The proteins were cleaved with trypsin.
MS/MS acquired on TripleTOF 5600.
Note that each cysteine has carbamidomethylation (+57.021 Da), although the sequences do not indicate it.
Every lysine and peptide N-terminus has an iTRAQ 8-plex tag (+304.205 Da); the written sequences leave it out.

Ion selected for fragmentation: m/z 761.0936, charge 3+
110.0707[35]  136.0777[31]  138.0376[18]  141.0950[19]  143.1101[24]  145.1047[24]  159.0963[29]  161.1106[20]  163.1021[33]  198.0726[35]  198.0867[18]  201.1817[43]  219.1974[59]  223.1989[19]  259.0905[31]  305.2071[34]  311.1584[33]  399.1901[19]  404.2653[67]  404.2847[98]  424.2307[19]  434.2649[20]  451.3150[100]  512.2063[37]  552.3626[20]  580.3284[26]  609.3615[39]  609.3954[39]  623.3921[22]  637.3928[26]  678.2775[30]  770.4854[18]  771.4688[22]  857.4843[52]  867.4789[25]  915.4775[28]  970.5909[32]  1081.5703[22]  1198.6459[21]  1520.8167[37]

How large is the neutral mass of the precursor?
2280.259 Da, found by subtracting 1.00728 from the m/z and multiplying the difference by 3.

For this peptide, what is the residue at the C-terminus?
K, that is, lysine.

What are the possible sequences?
VPGNENPSVLISFATK
How sure: 0.99

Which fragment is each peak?
y1 = 451.3150, y2 = 552.3626, y3 = 623.3921, y4 = 770.4854, y6 = 970.5909, b1 = 404.2847, b6 = 915.4775, b9 = 1198.6459, b8-H2O = 1081.5703, int(PGNEN) = 512.2063

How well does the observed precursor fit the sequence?
Using the theoretical m/z of 761.1052, one obtains an error of -15.3 ppm.

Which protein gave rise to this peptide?
Clathrin heavy chain (Ahy_B10g103140, A0A444X3L0), residues 217 to 232.

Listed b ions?
b1, b6 and b9.

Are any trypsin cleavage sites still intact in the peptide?
Missed cleavages: none.